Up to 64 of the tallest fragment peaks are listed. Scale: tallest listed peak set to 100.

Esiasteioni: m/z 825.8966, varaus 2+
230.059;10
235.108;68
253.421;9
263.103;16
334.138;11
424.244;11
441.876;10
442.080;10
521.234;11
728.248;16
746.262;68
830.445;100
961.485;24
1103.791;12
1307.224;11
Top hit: DFADQLMPLVNMEK
ID confidence: 90%
PTMs: none; Molecular formula: C72H115N17O23S2; Calculated mass: 1649.7793 Da; Mass error: -0.4 ppm; Backbone bonds with an ion: 5 of 13; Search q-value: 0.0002; Organism: Caenorhabditis elegans; Residues the ladder does not order: D1-F2, D4-L6, P8-V10, N11-K14
Interpreted peaks: y7 (830.445) | a2 (235.108) | y8 (961.485) | b2 (263.103) | y4 (521.234) | b3 (334.138)

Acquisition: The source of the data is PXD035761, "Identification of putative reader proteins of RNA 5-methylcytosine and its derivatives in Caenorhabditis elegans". The sample under study is from Caenorhabditis elegans. The sample: material: whole worm lysate, RNA bait pulldown; time: gravid adult; medium: NGM plates with E. coli HB101. Enzymatic digestion was performed using trypsin. What were the spectra measured on? Q Exactive. These are deconvoluted peaks, so an ion of higher charge, the precursor included, can appear at its 1+ m/z.